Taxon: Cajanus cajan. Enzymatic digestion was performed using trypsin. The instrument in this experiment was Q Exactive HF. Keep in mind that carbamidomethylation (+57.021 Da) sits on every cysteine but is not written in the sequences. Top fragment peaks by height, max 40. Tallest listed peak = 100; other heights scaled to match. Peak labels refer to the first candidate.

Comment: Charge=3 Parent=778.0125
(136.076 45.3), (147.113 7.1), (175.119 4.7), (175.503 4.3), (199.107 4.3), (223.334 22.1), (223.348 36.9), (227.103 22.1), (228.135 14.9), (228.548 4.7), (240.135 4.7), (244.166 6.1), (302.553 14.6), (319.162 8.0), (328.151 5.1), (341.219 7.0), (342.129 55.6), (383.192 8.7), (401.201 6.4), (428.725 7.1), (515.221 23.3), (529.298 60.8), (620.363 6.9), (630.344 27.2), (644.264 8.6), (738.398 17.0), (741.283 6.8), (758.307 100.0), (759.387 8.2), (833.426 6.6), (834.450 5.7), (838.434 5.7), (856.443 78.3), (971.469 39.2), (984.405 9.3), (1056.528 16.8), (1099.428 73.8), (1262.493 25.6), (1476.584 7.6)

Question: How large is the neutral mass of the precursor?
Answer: 2331.016 Da, which is the difference m/z − 1.00728 multiplied by 3.

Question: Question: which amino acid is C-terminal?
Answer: Lysine, symbol K.

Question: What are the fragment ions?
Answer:
  147.113 y1 +K
  319.162 y3 +GD
  529.298 y5 +PL
  630.344 y6 +T
  759.387 y7 +E
  856.443 y8 +P
  428.725 y8^2+
  971.469 y9 +D
  515.221 b5
  644.264 b6 +E
  758.307 b7 +N
  984.405 b9 +PE
  1099.428 b10 +D
  1262.493 b11 +Y
  1476.584 b13 +VD
  838.434 y8-H2O
  741.283 b7-NH3
  199.107 internal-TP
  227.103 internal-PE
  328.151 internal-PET
  342.129 internal-PED
  383.192 internal-PLGD
  136.076 Y immonium

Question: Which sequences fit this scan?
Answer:
- RGGEDENPEDYVDPETPLGDK	high

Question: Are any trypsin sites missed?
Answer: 1 skipped, after R1.

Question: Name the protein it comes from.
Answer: valine--tRNA ligase (KK1_020304, A0A151U9X6), residues 64 to 84.